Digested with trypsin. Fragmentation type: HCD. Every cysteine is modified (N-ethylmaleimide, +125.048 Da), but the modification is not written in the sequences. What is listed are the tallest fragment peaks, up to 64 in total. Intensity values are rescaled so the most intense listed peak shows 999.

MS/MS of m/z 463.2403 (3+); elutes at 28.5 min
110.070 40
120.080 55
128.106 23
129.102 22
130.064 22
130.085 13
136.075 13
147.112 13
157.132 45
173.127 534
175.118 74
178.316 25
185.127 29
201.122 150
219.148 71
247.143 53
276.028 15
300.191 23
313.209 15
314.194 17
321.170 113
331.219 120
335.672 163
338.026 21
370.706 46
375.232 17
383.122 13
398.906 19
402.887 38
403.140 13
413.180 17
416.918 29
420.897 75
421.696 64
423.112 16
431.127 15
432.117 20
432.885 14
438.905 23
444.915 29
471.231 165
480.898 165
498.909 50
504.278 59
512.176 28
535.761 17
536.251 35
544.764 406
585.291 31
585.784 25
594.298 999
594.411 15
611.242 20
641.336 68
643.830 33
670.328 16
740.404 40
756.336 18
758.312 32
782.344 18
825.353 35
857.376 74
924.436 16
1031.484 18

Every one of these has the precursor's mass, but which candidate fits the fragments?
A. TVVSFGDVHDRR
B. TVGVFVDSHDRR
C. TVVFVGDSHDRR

TVVFVGDSHDRR, option C. b and y ions matched: 7 for A, 9 for B and 11 for C.

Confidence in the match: high
Explained peaks: 594.298 -> y10++; 173.127 -> a2; 544.764 -> y9++; 471.231 -> y8++; 335.672 -> y5++; 201.122 -> b2; 331.219 -> y2; 175.118 -> y1; 219.148 -> internal VF-CO; 421.696 -> y7++; 120.080 -> imm. F; 247.143 -> internal VF; 110.070 -> imm. H; 536.251 -> y9-NH3++; 825.353 -> y7-NH3; 643.830 -> y11++; 585.291 -> y10-H2O++; 585.784 -> y10-NH3++; 300.191 -> b3; 413.180 -> y7-NH3++; 535.761 -> y9-H2O++; 314.194 -> y2-NH3; 670.328 -> y5; 924.436 -> y8-NH3; 313.209 -> y2-H2O